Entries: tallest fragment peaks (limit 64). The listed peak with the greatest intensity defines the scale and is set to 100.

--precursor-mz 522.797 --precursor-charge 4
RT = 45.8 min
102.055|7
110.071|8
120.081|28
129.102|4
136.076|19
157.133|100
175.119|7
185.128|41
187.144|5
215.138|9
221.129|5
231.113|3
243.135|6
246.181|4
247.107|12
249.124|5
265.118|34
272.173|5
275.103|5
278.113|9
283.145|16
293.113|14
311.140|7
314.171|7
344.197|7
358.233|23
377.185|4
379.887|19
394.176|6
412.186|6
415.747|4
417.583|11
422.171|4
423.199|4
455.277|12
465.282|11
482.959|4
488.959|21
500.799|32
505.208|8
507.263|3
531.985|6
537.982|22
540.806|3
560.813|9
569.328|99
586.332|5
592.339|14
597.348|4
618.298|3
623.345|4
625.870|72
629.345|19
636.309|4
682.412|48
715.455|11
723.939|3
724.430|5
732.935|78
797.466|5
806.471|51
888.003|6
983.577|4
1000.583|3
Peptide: ALEYFTLIHAVDSLRLAR
Match confidence: 0.99
Mods: none
Elemental formula: C96H154N26O26
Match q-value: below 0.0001
Organism: Akkermansia muciniphila
Residues the ladder does not order: A1-L2, S13-A17
Fragment annotation: a_2 (157.133) | y_10^2+ (569.328) | y_13^2+ (732.935) | y_11^2+ (625.870) | y_14^2+ (806.471) | y_12^2+ (682.412) | b_2 (185.128) | internal EY-28 (265.118) | y_9^2+ (500.799) | imm F (120.081) | y_6^2+ (358.233) | y_14^3+ (537.982) | y_13^3+ (488.959) | y_10^3+ (379.887) | imm Y (136.076) | internal YF-28 (283.145) | y_15^3+ (592.339) | internal EY (293.113) | y_12^3+ (455.277) | y_6 (715.455) | y_11^3+ (417.583) | y_8^2+ (465.282) | internal TL (215.138) | y_10-17^2+ (560.813) | imm H (110.071) | b_3 (314.171) | imm E (102.055) | internal YF (311.140) | y_1 (175.119) | internal LE (243.135) | y_15^2+ (888.003) | internal YFT (412.186) | internal YFT-18 (394.176) | internal FT (249.124) | internal EY-18 (275.103) | y_14-18^2+ (797.466) | internal FT-28 (221.129) | internal TL-28 (187.144) | internal HAVD (423.199) | y_7^2+ (415.747) | y_9 (1000.583) | internal FT-18 (231.113)

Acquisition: In terms of species, the sample is from Akkermansia muciniphila ATCC BAA-835. Conditions of this sample: strain: MucT (ATCC BAA-835); material: cells; medium: basal medium; treatment: vehicle control; time: 21 h. Cleavage enzyme: trypsin. Instrument: Orbitrap Exploris 480, HCD.